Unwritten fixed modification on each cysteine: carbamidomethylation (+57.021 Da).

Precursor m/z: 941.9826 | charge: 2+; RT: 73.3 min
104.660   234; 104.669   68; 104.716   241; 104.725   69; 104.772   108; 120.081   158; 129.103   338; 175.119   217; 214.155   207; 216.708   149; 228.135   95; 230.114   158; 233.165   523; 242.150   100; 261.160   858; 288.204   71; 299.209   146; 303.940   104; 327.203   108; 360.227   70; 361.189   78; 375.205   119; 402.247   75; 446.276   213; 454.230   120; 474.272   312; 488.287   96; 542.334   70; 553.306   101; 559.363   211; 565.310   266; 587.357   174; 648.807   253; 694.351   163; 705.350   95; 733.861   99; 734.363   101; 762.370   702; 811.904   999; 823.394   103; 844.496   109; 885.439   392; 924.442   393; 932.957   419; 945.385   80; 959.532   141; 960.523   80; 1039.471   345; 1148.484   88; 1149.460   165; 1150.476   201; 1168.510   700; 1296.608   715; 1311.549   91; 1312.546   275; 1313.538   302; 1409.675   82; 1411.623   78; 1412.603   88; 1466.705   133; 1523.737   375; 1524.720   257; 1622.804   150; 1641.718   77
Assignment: IFVGGIKEDTEEYNLR
Confidence: very strong
Monoisotopic mass: 1881.9472 Da; Error: +1.8 ppm; Explained intensity: 67%; Neutral mass: 1881.951 Da; Order not fixed by the main ion series: none
Peak labels: imm F 120.08, y1+ 175.12, internal NL 228.14, a2+ 233.17, b2+ 261.16, y2+ 288.20, internal GIK 299.21, internal VGGI 327.20, b3+ 360.23, internal FVGG 361.19, y3+ 402.25, a5+ 446.28, b5+ 474.27, a6+ 559.36, y4+ 565.31, b6+ 587.36, y10++ 648.81, y5+ 694.35, y11++ 705.35, y12++ 733.86, y12++ iso1 734.36, y13++ 762.37, y14++ 811.90, y6+ 823.39, b8+ 844.50, y15++ 885.44, y7+ 924.44, y8+ 1039.47, y9+ 1168.51, y10+ 1296.61, y12+ 1466.71, y13+ 1523.74, y14+ 1622.80

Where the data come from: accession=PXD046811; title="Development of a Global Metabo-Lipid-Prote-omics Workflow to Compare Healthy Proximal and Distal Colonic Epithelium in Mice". Sample from Mus musculus. Experimental condition: genotype: wild type; health: healthy. Protease used: trypsin. Setup: Q Exactive HF-X, HCD.